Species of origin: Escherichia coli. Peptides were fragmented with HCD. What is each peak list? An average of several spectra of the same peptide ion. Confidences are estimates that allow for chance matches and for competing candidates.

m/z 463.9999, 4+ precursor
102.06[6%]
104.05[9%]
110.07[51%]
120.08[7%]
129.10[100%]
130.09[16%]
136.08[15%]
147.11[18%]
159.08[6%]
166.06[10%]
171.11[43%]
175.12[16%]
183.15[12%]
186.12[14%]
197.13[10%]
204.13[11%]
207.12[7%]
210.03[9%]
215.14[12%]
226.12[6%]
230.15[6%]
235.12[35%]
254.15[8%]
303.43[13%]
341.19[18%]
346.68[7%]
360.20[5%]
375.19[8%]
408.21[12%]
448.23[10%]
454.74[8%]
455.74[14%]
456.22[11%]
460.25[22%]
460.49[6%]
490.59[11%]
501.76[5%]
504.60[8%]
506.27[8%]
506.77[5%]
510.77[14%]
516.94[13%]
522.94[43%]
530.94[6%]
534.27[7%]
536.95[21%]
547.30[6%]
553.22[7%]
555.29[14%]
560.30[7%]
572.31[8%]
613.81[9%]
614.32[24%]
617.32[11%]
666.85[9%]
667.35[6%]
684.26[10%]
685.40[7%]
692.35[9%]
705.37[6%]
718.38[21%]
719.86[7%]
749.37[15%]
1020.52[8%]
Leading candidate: TKPH[Carbamidomethyl]VNVGTIGHVDHGK
How sure: leaning
Also possible: [Carbamidomethyl]-TKPHVNVGTIGHVDHGK (doubtful); TK[Carbamidomethyl]PHVNVGTIGHVDHGK (doubtful)
Peak assignments (first sequence):
imm(H)	110.07
y1-H2O	129.10
y1-NH3	130.09
y1	147.11
y2-H2O	186.12
y2	204.13
b2	230.15
y3	341.19
y6^2	346.68
y7^2	375.19
y4	456.22
y10-H2O^2	501.76
y10^2	510.77
y5	555.29
y11^2	560.30
b11-H2O^2	572.31
y12^2	617.32
y13^2	666.85
y13^2 isotope	667.35
y6	692.35
y7	749.37
y10	1020.52